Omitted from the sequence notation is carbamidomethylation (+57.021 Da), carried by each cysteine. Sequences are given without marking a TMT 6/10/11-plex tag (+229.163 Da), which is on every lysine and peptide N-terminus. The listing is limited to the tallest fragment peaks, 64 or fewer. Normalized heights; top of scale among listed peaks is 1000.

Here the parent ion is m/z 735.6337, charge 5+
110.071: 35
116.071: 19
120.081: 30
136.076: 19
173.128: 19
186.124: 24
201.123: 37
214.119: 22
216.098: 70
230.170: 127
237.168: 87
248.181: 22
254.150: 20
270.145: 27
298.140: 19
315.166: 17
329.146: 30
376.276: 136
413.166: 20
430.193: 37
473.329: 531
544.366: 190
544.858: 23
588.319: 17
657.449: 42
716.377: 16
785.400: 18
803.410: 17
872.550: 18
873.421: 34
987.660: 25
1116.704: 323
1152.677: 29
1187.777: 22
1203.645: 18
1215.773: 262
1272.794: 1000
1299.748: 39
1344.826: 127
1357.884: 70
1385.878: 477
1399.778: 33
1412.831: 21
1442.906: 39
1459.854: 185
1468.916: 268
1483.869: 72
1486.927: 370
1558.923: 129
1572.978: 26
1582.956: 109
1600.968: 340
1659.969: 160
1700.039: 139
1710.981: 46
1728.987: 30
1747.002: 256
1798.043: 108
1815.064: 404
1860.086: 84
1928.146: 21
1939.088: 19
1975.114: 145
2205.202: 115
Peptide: VKISTEVGITNVDLSTVDKDQSIAPK
Confidence: confident, 99%
Chemical formula: C151[13C]16H285N35[15N]4O51; Calculated monoisotopic mass: 3673.1325 Da; Intensity explained: 90%; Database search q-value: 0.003; Source protein: Dolichyl-diphosphooligosaccharide--protein glycosyltransferase subunit 2 (RPN2, P04844); Location: 367-392; Species: Homo sapiens; Stretches of unproven order: V1-T5, K19-S22
Explained peaks: 376.276 = y1, 473.329 = y2, 237.168 = y2²⁺, 544.366 = y3, 657.449 = y4, 1344.826 = y8, 1459.854 = y9, 1558.923 = y10, 1659.969 = y11, 1747.002 = y12, 1860.086 = y13, 1975.114 = y14, 987.660 = b5, 1116.704 = b6, 1215.773 = b7, 1272.794 = b8, 1385.878 = b9, 1486.927 = b10, 1600.968 = b11, 1700.039 = b12, 1815.064 = b13, 1928.146 = b14, 1728.987 = y12-H2O, 1468.916 = b10-H2O, 1582.956 = b11-H2O, 1798.043 = b13-NH3, 1187.777 = a7, 1357.884 = a9, 1572.978 = a11, 173.128 = internal IS-CO, 186.124 = internal NV-CO, 201.123 = internal IS, 214.119 = internal NV, 216.098 = internal TN, 315.166 = internal TNV, 329.146 = internal NVD, 430.193 = internal TNVD, 588.319 = internal DKD, 716.377 = internal DKDQ, 230.170 = intact tag

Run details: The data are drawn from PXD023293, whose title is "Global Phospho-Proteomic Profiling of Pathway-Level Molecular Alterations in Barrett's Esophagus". Biological source: Homo sapiens. Sample details: material: esophageal biopsy; multiplexed: Barrett's esophagus, paired adjacent normal and non-Barrett's control biopsies. Peptides were produced with trypsin as the protease. The instrument was Q Exactive HF-X. Fragments with a clear isotope pattern were recalculated as singly charged ions.